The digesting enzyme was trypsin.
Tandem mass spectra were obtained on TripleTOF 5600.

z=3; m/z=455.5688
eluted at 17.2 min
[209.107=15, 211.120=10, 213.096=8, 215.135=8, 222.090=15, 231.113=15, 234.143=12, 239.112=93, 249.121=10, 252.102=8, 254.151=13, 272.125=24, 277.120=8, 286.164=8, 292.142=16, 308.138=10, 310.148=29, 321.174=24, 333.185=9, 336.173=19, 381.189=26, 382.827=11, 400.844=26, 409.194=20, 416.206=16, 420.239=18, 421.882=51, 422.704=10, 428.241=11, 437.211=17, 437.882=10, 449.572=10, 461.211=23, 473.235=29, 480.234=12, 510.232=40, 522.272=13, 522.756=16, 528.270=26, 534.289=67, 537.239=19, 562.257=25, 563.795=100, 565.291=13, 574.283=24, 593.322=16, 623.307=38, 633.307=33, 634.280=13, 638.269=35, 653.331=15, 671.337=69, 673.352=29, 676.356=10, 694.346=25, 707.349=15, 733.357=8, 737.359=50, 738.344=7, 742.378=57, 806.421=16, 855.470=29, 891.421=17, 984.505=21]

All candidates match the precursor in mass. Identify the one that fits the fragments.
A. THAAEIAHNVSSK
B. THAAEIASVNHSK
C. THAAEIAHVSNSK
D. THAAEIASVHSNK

Answer: A
The number of matched b and y ions is 21 for A, 15 for B, 17 for C and 14 for D.

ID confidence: 0.99
Peaks accounted for: {"y11++": 563.795, "b2": 239.112, "y6": 671.337, "y5": 534.289, "y7": 742.378, "y12+++": 421.882, "b5": 510.232, "b6": 623.307, "y8": 855.470, "b3": 310.148, "b9++": 473.235, "b4": 381.189, "y10++": 528.270, "b7": 694.346, "y3": 321.174, "y9": 984.505, "y6++": 336.173, "y4": 420.239, "b3-H2O": 292.142, "b8++": 416.206, "b10++": 522.756, "y6-H2O": 653.331, "y2": 234.143, "y8++": 428.241, "a2": 211.120, "precursor-H2O+++": 449.572}